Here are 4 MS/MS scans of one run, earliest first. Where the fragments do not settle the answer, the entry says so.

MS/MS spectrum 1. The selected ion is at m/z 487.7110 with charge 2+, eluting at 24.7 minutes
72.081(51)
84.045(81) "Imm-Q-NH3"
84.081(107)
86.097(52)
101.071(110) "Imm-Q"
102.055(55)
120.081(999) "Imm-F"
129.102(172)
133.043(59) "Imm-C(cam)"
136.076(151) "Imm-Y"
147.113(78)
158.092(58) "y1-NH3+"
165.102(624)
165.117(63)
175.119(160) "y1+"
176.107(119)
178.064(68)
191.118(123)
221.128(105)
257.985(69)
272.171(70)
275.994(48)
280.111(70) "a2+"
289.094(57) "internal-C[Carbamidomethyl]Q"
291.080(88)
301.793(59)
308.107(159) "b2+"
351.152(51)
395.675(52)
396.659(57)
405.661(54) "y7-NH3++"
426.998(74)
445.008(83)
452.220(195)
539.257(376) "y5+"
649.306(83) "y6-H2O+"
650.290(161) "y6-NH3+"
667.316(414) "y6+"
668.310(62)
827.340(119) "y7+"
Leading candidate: FC[Carbamidomethyl]QSGGYR
Match confidence: 95%
Elemental formula: C41H59N13O13S
Theoretical neutral mass: 973.4076 Da
Explained intensity: 55%
Bond coverage: 4 of 7
Stretches of unproven order: S4-Y7

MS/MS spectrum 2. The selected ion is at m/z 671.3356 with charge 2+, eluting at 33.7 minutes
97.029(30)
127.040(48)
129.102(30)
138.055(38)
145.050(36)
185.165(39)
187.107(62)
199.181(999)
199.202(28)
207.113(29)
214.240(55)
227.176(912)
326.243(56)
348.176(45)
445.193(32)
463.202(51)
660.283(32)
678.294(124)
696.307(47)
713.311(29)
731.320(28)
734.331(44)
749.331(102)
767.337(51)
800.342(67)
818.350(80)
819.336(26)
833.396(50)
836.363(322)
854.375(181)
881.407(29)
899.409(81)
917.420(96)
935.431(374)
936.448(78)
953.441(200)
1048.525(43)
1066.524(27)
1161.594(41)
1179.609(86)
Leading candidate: no confident match

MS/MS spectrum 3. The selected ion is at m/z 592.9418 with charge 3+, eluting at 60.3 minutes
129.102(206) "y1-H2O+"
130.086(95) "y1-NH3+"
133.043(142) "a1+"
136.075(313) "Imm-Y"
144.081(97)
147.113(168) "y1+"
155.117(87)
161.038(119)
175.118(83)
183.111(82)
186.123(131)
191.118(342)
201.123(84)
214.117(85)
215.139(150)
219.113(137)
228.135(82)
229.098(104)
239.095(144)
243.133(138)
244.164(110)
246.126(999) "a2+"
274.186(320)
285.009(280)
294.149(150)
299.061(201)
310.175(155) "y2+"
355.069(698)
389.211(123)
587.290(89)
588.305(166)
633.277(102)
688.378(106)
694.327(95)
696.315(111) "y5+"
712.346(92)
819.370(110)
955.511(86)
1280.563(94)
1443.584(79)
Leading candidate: C[Carbamidomethyl]ILEEADHLQEEYK
Match confidence: 60%

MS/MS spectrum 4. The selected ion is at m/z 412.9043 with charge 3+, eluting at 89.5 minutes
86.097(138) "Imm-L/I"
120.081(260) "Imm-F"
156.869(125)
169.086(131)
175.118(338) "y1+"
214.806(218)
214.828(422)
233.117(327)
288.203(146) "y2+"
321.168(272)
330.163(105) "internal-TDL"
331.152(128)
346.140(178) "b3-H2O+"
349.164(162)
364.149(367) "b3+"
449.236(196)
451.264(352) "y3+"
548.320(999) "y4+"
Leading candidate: FTDLLVPYLR
Match confidence: 99%
Elemental formula: C60H93N13O15
Theoretical neutral mass: 1235.6914 Da
Explained intensity: 59%
Bond coverage: 5 of 9
Stretches of unproven order: F1-D3, L4-V6

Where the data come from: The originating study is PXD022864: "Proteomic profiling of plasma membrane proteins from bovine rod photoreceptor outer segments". Organisms in this study: Bos taurus and Mus musculus. Proteomic profiling of photoreceptor outer segment plasma membrane proteins using label-free quantitation. These runs are mouse retina serial sections (protein distribution across retinal layers) and mouse rod outer segment absolute quantification runs. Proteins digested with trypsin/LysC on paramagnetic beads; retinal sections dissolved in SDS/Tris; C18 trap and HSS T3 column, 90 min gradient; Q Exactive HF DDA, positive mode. Sample details: material: retina serial section; section number: 1. Proteolytic enzyme: trypsin. Instrument = Q Exactive HF; fragmentation = HCD.